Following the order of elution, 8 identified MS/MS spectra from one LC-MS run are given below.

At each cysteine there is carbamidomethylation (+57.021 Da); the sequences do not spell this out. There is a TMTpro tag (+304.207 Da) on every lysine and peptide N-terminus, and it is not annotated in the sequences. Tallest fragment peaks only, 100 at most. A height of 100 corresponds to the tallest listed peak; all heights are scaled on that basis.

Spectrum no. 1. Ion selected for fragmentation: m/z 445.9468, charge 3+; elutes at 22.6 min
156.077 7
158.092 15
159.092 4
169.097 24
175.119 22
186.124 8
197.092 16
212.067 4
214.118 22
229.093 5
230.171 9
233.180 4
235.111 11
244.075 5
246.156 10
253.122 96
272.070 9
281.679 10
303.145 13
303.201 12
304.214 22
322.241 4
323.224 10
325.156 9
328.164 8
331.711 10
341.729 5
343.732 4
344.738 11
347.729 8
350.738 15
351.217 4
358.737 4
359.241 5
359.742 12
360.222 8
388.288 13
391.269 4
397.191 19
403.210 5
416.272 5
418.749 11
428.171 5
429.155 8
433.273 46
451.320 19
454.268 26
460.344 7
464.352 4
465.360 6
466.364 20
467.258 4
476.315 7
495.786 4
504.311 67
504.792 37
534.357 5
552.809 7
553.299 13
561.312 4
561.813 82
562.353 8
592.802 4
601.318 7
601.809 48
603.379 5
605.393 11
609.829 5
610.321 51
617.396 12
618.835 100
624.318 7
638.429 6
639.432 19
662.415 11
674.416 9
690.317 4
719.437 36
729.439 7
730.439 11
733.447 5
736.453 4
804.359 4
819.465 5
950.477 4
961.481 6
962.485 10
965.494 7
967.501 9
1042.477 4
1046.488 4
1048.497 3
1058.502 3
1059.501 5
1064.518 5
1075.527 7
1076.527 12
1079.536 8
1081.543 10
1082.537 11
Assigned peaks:
  451.320 y1 +K
  534.357 y2 +T(-h2o)
  605.393 y3 +A
  303.201 y3^2
  662.415 y4 +G
  331.711 y4^2
  719.437 y5 +G
  360.222 y5^2
  433.273 b1 +Q
  504.311 b2 +A
  617.396 b3 +L
  674.416 b4 +G
  351.217 y5-18^2
  476.315 a2
Proposed peptide: QALGGAT(-h2o)K - 90%
Molecular formula: C47[13C]14H104N12[15N]4O16 | Matched intensity: 19% | Neutral mass: 1334.819 Da

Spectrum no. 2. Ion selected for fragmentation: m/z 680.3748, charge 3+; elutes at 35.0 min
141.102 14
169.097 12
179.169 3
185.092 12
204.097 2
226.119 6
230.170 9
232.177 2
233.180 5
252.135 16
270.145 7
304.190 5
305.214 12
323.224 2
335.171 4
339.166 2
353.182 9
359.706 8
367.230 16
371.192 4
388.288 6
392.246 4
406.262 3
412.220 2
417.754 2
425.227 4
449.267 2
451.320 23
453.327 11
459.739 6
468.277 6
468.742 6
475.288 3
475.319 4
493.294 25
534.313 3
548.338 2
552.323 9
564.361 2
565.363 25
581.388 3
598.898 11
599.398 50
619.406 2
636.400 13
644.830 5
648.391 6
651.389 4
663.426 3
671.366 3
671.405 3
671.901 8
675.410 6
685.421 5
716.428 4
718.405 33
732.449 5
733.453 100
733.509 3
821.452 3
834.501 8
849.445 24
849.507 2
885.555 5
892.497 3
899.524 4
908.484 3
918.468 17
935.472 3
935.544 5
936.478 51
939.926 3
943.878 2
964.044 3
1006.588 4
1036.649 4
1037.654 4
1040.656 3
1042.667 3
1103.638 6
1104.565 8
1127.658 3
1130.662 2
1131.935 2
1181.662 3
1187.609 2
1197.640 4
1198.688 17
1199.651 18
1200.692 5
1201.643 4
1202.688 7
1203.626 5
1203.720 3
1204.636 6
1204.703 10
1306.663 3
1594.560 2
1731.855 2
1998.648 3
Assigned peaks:
  451.320 y1 +K
  565.363 y2 +N
  636.400 y3 +A
  733.453 y4 +P
  367.230 y4^2
  834.501 y5 +T
  417.754 y5^2
  935.544 y6 +T
  468.277 y6^2
  1006.588 y7 +A
  1103.638 y8 +P
  552.323 y8^2
  392.246 b1 +S
  493.294 b2 +T
  718.405 b4 +PQ
  849.445 b5 +M
  936.478 b6 +S
  1104.565 b8 +PA
  1306.663 b10 +TT
  548.338 y2-17
  716.428 y4-17
  475.288 b2-18
  918.468 b6-18
  1187.609 b9-18
  821.452 a5
  908.484 a6
  141.102 internal PA-28
  169.097 internal PA
  185.092 internal SP
  226.119 internal PQ
  252.135 internal PAT-18
  270.145 internal PAT
  371.192 internal PATT
  305.214 cleaved tag
Proposed peptide: STPQMSPATTPANK - 99%
Molecular formula: C75[13C]14H149N19[15N]4O28S | Matched intensity: 58% | Neutral mass: 2038.103 Da | Cleavage: one end was not made by the enzyme

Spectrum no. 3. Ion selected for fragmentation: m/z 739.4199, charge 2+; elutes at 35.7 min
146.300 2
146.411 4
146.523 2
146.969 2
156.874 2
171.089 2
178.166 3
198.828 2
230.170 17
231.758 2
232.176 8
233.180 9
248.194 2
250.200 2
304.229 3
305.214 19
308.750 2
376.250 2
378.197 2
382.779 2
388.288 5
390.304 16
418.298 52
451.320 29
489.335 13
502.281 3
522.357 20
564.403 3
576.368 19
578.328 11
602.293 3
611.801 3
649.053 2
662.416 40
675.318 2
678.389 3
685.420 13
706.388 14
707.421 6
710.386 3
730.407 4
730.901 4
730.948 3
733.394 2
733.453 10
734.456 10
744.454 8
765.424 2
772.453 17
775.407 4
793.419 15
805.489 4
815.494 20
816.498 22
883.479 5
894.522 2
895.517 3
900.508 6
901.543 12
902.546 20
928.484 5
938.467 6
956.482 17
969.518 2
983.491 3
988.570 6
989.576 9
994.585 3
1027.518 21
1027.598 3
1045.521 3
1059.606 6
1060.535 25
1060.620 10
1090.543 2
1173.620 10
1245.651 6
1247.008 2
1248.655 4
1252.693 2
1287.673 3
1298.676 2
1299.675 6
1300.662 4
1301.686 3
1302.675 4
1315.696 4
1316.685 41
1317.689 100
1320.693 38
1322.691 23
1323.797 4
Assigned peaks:
  451.320 y1 +K
  522.357 y2 +A
  685.420 y3 +Y
  772.453 y4 +S
  900.508 y5 +Q
  1060.535 y6 +C
  418.298 b1 +L
  578.328 b2 +C
  706.388 b3 +Q
  793.419 b4 +S
  956.482 b5 +Y
  1027.518 b6 +A
  883.479 y5-17
  775.407 b4-18
  938.467 b5-18
  390.304 a1
  678.389 a3
  765.424 a4
  928.484 a5
  730.407 precursor-18^2
  730.901 precursor-17^2
  305.214 cleaved tag
Proposed peptide: LCQSYAK - 99%
Molecular formula: C53[13C]14H110N12[15N]4O18S | Matched intensity: 34% | Neutral mass: 1476.825 Da | Cleavage: one end was not made by the enzyme

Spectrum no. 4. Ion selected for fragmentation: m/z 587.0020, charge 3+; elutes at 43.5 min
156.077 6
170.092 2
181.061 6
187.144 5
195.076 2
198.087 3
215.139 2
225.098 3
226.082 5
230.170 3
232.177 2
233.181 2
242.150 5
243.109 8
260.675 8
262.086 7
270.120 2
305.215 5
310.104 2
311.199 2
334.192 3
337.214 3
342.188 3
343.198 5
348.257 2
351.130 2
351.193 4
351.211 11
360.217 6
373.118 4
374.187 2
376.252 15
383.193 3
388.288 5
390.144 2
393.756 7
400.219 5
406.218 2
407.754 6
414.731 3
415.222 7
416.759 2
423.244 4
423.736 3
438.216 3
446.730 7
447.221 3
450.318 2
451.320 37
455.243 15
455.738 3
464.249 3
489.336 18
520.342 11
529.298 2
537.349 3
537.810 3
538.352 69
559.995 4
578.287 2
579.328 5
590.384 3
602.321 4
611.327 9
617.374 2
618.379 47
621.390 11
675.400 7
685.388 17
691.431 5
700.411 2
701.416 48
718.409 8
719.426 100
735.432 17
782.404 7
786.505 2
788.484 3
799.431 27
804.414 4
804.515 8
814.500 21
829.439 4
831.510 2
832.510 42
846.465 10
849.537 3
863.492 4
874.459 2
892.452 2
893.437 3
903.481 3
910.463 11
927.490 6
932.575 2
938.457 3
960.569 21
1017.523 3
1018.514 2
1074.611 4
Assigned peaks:
  451.320 y1 +K
  538.352 y2 +S
  685.388 y3 +M(ox)
  343.198 y3^2
  799.431 y4 +N
  400.219 y4^2
  927.490 y5 +Q
  464.249 y5^2
  376.252 b1 +A
  489.336 b2 +L
  618.379 b3 +E
  719.426 b4 +T
  832.510 b5 +I
  960.569 b6 +Q
  1074.611 b7 +N
  520.342 y2-18
  260.675 y2-18^2
  621.390 y3-64
  311.199 y3-64^2
  334.192 y3-18^2
  735.432 y4-64
  782.404 y4-17
  863.492 y5-64
  910.463 y5-17
  455.243 y5-18^2
  455.738 y5-17^2
  701.416 b4-18
  814.500 b5-18
  348.257 a1
  590.384 a3
  691.431 a4
  804.515 a5
  932.575 a6
  187.144 internal TI-28
  215.139 internal TI
  242.150 internal IQ
  243.109 internal QN
  262.086 internal NM(ox)
  390.144 internal QNM(ox)
  305.215 cleaved tag
Proposed peptide: ALETIQNM(ox)SK - 99%
Molecular formula: C63[13C]14H133N15[15N]4O24S | Matched intensity: 73% | Neutral mass: 1757.984 Da | Cleavage: one end was not made by the enzyme

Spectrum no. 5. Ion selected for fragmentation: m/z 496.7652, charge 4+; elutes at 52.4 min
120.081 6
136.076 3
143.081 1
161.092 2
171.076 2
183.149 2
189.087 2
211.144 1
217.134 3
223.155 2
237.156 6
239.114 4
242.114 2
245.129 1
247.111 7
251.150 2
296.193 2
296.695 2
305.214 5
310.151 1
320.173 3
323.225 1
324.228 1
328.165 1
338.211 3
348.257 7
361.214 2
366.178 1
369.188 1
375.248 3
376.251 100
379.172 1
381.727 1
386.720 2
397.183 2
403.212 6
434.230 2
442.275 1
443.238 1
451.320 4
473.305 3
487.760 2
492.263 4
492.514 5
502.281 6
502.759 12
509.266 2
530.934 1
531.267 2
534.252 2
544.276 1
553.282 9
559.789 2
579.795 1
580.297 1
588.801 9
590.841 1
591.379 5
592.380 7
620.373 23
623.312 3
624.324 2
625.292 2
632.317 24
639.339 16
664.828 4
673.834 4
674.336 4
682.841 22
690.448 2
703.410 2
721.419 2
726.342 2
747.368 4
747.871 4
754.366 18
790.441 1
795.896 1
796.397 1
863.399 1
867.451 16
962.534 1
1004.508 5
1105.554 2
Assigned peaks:
  247.111 y2 +PM
  403.212 y3 +R
  502.281 y4 +V
  639.339 y5 +H
  320.173 y5^2
  754.366 y6 +D
  867.451 y7 +L
  434.230 y7^2
  1004.508 y8 +H
  502.759 y8^2
  1105.554 y9 +T
  553.282 y9^2
  369.188 y9^3
  588.801 y10^2 +A
  632.317 y11^2 +S
  682.841 y12^2 +T
  376.251 b1 +A
  473.305 b2 +P
  620.373 b3 +F
  721.419 b4 +T
  544.276 y9-18^2
  579.795 y10-18^2
  623.312 y11-18^2
  673.834 y12-18^2
  747.368 y13-18^2
  795.896 y14-18^2
  703.410 b4-18
  790.441 b5-18
  962.534 b7-18
  348.257 a1
  592.380 a3
  492.263 precursor-18^4
  492.514 precursor-17^4
  161.092 internal TS-28
  171.076 internal TS-18
  189.087 internal TS
  217.134 internal PF-28
  223.155 internal HL-28
  239.114 internal TH
  245.129 internal PF
  251.150 internal HL
  310.151 internal ATH
  366.178 internal HLD
  397.183 internal SATH
  120.081 immonium F
  305.214 cleaved tag
  580.297 y10-18^2 iso1
  674.336 y12-18^2 iso1
  747.871 y13-18^2 iso1
  796.397 y14-18^2 iso1
Proposed peptide: APFTSATHLDHVRPM - 99%
Molecular formula: C82[13C]7H139N23[15N]2O24S | Matched intensity: 84% | Neutral mass: 1983.032 Da | Cleavage: one end was not made by the enzyme

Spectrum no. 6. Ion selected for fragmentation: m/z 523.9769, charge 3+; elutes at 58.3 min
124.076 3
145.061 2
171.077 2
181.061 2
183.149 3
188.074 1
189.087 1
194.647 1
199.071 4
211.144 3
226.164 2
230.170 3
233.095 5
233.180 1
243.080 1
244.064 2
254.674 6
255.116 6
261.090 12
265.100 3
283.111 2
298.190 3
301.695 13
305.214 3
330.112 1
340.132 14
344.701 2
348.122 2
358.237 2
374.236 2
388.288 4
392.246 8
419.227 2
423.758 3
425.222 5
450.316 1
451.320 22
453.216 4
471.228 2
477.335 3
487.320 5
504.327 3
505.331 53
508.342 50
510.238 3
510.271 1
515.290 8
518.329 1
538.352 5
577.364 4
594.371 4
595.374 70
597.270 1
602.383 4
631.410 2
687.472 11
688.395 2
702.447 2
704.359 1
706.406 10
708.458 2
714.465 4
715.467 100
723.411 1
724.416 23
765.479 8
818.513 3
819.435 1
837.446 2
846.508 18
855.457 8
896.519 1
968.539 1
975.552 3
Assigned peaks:
  451.320 y1 +K
  226.164 y1^2
  508.342 y2 +G
  254.674 y2^2
  595.374 y3 +S
  298.190 y3^2
  724.416 y4 +E
  855.457 y5 +M
  968.539 y6 +L
  392.246 b1 +S
  505.331 b2 +L
  602.383 b3 +P
  715.467 b4 +L
  846.508 b5 +M
  975.552 b6 +E
  577.364 y3-18
  706.406 y4-18
  837.446 y5-18
  419.227 y5-18^2
  487.320 b2-18
  477.335 a2
  687.472 a4
  818.513 a5
  145.061 internal SG
  183.149 internal LP-28
  211.144 internal LP
  233.095 internal ME-28
  243.080 internal ME-18
  261.090 internal ME
  330.112 internal MES-18
  348.122 internal MES
  471.228 internal PLME
  305.214 cleaved tag
Proposed peptide: SLPLMESGK - 99%
Molecular formula: C57[13C]14H122N12[15N]4O20S | Matched intensity: 77% | Neutral mass: 1568.909 Da | Cleavage: one end was not made by the enzyme

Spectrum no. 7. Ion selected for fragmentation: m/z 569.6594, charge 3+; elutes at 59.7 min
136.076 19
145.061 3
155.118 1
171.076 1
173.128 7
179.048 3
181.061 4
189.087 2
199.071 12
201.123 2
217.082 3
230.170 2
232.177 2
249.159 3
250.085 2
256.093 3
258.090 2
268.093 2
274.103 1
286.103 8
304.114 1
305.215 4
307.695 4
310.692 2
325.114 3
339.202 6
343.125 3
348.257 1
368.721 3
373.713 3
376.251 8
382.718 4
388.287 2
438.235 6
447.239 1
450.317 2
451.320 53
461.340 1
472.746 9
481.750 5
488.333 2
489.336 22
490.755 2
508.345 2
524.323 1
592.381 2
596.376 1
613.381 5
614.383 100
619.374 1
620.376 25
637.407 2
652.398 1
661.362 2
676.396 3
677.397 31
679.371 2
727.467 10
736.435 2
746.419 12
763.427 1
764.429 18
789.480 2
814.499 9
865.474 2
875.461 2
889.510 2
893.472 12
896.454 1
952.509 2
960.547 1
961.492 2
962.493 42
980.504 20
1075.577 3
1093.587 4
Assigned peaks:
  451.320 y1 +K
  614.383 y2 +Y
  307.695 y2^2
  727.467 y3 +L
  814.499 y4 +S
  376.251 b1 +A
  489.336 b2 +L
  620.376 b3 +M
  677.397 b4 +G
  764.429 b5 +S
  893.472 b6 +E
  980.504 b7 +S
  1093.587 b8 +L
  596.376 y2-18
  746.419 b5-18
  875.461 b6-18
  962.493 b7-18
  1075.577 b8-18
  348.257 a1
  461.340 a2
  592.381 a3
  736.435 a5
  865.474 a6
  952.509 a7
  145.061 internal GS
  173.128 internal SL-28
  189.087 internal SE-28
  199.071 internal SE-18
  201.123 internal SL
  217.082 internal SE
  256.093 internal GSE-18
  274.103 internal GSE
  286.103 internal SES-18
  304.114 internal SES
  136.076 immonium Y
  305.215 cleaved tag
Proposed peptide: ALMGSESLYK - 99%
Molecular formula: C64[13C]14H129N13[15N]4O22S | Matched intensity: 81% | Neutral mass: 1705.956 Da | Cleavage: one end was not made by the enzyme

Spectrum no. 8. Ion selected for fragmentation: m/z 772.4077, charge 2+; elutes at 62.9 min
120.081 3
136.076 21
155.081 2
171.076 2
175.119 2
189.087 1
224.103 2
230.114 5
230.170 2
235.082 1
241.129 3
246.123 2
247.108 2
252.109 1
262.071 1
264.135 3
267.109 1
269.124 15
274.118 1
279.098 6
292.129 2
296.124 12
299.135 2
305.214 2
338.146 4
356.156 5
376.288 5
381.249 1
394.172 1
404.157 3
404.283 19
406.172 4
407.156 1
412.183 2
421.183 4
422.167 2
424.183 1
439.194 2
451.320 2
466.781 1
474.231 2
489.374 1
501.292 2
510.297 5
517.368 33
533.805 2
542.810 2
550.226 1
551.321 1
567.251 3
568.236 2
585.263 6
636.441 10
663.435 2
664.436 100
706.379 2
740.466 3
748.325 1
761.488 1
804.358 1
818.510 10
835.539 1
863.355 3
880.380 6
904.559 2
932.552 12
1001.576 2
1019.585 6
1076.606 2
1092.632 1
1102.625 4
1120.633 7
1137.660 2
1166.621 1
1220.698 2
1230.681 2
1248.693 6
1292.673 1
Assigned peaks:
  296.124 y2 +YN
  424.183 y3 +Q
  880.380 y8
  404.283 b1 +V
  517.368 b2 +L
  664.436 b3 +F
  761.488 b4 +P
  818.510 b5 +G
  932.552 b6 +N
  1019.585 b7 +S
  1120.633 b8 +T
  1248.693 b9 +Q
  279.098 y2-17
  406.172 y3-18
  407.156 y3-17
  863.355 y8-17
  1001.576 b7-18
  1102.625 b8-18
  1230.681 b9-18
  376.288 a1
  489.374 a2
  636.441 a3
  904.559 a6
  1092.632 a8
  1220.698 a9
  155.081 internal PG
  171.076 internal ST-18
  189.087 internal ST
  230.114 internal TQ
  264.135 internal QY-28
  269.124 internal PGN
  292.129 internal QY
  356.156 internal PGNS
  585.263 internal PGNSTQ
  120.081 immonium F
  136.076 immonium Y
  305.214 cleaved tag
Proposed peptide: VLFPGNSTQYN - 99%
Molecular formula: C64[13C]7H107N15[15N]2O21 | Matched intensity: 80% | Neutral mass: 1542.801 Da | Cleavage: one end was not made by the enzyme

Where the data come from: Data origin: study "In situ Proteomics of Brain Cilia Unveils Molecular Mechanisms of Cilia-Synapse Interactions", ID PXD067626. The sample was taken from Mus musculus. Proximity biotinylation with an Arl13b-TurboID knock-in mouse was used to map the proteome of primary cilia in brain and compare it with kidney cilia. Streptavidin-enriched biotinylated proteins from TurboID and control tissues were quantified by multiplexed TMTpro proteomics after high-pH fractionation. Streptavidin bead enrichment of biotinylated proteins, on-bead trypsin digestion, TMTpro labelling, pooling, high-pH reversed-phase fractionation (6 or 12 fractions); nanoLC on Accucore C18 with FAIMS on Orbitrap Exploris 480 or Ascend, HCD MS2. Sample details: extract: streptavidin-enriched biotinylated proteins; fraction: fraction 8. Peptides were produced with trypsin as the protease. Method used for fragmentation: HCD.